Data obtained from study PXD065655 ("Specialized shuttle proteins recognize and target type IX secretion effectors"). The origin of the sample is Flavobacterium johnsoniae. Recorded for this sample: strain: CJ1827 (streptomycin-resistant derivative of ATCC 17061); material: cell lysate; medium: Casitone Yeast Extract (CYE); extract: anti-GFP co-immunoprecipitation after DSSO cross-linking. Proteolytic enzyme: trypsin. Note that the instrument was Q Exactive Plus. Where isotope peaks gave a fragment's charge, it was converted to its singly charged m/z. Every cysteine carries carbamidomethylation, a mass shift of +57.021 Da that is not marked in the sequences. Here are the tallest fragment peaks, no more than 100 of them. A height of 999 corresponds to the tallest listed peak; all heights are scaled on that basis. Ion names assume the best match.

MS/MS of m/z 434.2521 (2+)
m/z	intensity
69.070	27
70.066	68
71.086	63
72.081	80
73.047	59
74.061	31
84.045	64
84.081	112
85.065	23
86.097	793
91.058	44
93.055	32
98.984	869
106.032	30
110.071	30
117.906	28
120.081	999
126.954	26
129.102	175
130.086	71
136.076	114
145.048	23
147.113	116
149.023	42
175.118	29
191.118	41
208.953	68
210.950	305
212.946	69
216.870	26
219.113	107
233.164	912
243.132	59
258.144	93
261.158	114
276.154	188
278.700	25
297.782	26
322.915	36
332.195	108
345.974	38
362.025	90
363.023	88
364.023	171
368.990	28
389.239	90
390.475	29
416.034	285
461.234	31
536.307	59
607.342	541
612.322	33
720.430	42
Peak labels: y1 at 147.11 | y2 at 276.15 | y3 at 389.24 | y4 at 536.31 | y5 at 607.34 | y6 at 720.43 | b2 at 261.16 | b3 at 332.20 | y1-18 at 129.10 | y1-17 at 130.09 | y2-18 at 258.14 | a2 at 233.16 | internal AF-28 at 191.12 | internal AF at 219.11 | internal IE at 243.13 | internal AFIE at 461.23 | imm(E-18) at 84.05 | imm(K-17) at 84.08 | imm(L/I) at 86.10 | imm(F) at 120.08
Candidate peptides:
1) FIAFIEK - confident, 99%
Modified residues: none
Formula: C44H66N8O10
Calculated mass: 866.4902 Da
Measured neutral mass: 866.490 Da
Order taken from the database: none